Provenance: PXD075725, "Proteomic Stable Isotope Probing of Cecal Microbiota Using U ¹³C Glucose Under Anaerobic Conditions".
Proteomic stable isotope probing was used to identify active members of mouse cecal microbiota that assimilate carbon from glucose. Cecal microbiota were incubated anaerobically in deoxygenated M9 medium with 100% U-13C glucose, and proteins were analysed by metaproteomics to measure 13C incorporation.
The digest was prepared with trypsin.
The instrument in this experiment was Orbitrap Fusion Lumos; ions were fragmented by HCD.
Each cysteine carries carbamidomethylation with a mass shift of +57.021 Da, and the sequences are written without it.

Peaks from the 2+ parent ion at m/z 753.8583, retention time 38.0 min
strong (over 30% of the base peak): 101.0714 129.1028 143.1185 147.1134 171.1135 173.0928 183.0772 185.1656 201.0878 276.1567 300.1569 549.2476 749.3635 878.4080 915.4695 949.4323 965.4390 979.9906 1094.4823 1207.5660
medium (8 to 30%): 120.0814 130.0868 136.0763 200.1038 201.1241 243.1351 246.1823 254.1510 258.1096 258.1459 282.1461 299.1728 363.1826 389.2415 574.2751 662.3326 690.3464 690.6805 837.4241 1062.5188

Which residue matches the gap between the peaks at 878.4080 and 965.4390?
With a residue mass of 87.0320, serine (S) matches the gap of 87.0310.

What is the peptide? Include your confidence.
#1 EAVIESESLGEMGR (near certain)

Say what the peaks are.
ion	m/z
y9+	965.44
y10+	1094.48
b2+	201.09
b3+	300.16
y11+	1207.57
b2-H2O+	183.08
y5+	549.25
y7+	749.36
a2+	173.09
y8+	878.41
int(SLG)	258.15
int(IE)	243.14
b3-H2O+	282.15
y3+	363.18
y6+	662.33
int(SL)	201.12
Probably co-isolated: VAQEGVCRPVVLGNEEMIEK/3 at m/z 753.05, with y1+ 147.11, b2+ 171.11, y2+ 276.16, b3+ 299.17, y3+ 389.24, y8+ 949.43, y9+ 1062.52